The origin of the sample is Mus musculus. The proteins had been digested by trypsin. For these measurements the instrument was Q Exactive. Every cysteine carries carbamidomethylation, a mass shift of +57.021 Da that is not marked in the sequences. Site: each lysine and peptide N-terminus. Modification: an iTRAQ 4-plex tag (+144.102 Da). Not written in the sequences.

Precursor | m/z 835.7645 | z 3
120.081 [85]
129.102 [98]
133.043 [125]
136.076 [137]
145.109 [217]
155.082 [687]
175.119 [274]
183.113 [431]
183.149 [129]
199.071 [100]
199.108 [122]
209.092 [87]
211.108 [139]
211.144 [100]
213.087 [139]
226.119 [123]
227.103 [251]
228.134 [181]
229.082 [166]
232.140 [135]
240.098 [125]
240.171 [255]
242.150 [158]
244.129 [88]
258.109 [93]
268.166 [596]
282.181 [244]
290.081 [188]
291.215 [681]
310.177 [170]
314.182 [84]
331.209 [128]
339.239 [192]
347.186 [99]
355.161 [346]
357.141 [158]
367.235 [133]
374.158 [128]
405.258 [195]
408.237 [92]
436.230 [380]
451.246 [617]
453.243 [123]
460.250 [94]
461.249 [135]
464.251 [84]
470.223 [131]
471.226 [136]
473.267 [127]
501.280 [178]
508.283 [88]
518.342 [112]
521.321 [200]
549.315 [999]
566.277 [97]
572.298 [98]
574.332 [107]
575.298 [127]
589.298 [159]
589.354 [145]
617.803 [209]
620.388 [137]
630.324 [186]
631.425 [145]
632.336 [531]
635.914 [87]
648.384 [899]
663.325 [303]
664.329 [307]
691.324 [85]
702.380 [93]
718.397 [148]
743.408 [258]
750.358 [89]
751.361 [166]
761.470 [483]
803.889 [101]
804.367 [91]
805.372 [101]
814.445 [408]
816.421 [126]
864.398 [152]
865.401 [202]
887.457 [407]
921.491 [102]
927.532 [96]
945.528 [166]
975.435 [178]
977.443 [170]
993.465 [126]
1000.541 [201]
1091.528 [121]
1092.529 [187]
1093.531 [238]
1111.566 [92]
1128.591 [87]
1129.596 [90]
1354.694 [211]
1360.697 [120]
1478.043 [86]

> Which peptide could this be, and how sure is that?
* YGALVICETPEQIANLEEVGR | near certain, 99%

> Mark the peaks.
b4 = 549.315, b5 = 648.384, b6 = 761.470, y8 = 887.457, b3 = 436.230, int PEQ = 355.161, y1 = 175.119, whole tag = 145.109, y12 = 1354.694, y9 = 1000.541, a4 = 521.321, y5 = 589.298, int GAL = 242.150, y15-17^2 = 864.398, a5 = 620.388, imm Y = 136.076, y2 = 232.140, y3 = 331.209, y7 = 816.421, imm C(cam) = 133.043, b7 = 921.491, b2-18 = 347.186, y4 = 460.250, y6 = 702.380, a3 = 408.237, y10-17 = 1111.566, y10 13C = 1129.596, y10 = 1128.591, y3-17 = 314.182

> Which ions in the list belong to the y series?
y1, y2, y3, y4, y5, y6, y7, y8, y9, y10 and y12.

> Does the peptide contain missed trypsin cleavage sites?
Missed cleavages: none.

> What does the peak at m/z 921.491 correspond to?
The annotation at m/z 921.491 is b7, which stands for the first 7 residues (YGALVIC), charge 1+.